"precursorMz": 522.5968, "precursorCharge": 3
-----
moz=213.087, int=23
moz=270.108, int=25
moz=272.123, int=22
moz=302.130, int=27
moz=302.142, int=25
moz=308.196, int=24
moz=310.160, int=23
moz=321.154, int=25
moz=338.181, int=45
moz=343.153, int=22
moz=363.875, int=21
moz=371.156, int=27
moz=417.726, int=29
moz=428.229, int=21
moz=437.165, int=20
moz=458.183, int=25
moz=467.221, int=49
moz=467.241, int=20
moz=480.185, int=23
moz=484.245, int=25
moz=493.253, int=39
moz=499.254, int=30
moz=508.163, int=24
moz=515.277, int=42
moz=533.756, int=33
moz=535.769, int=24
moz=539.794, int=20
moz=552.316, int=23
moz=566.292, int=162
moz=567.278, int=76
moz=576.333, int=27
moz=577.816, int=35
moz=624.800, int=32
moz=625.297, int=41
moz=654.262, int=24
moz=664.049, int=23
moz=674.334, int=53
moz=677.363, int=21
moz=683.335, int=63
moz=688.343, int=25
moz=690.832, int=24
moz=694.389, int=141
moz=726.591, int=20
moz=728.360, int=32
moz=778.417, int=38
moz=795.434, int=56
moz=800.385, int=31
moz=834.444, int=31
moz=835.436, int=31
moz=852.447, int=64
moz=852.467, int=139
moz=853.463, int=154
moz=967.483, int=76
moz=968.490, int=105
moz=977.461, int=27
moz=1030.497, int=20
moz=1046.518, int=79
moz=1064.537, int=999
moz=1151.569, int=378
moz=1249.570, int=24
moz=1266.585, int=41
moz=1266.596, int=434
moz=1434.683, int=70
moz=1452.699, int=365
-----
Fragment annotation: y9 = 1064.54, y11 = 1266.60, y10 = 1151.57, y13 = 1452.70, y4 = 566.29, y5 = 694.39, y9-H2O = 1046.52, y10-H2O++ = 567.28, y8 = 967.48, y13-H2O = 1434.68, y12++ = 683.34, y6 = 795.43, y12-H2O++ = 674.33, y3 = 467.22, y2 = 338.18, y11-H2O++ 13C = 625.30, y6-NH3 = 778.42, y11-H2O++ = 624.80, y7-NH3 = 835.44, y7-H2O = 834.44, PDGTK internal = 499.25, y7-H2O++ = 417.73, PDGT internal = 371.16, y8++ = 484.25, PDG internal = 270.11, y2-NH3 = 321.15, y11-NH3 = 1249.57, PD internal = 213.09, y5-NH3 = 677.36
Sequence: ISVDSPDGTKVEYR
Match probability: 99%
Formula: C67H108N18O25; Monoisotopic mass: 1564.7733 Da; Mass error: -3.0 ppm; Backbone bonds with an ion: 11 of 13; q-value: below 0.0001; Protein: rRNA 2'-O-methyltransferase fibrillarin (fib1, P35551); Residues: 110-123; Organism: Schizosaccharomyces pombe; Observed mass: 1564.769 Da; Order not shown by the fragments: D7-G8, Y13-R14

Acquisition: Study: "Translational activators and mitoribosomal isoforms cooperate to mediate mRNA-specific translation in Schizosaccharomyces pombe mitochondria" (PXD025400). Taxon: Schizosaccharomyces pombe 927. Recorded for this sample: material: mitochondria; extract: anti-cMyc immunoprecipitate. Digestion enzyme: trypsin. Tandem mass spectra were obtained on timsTOF Pro.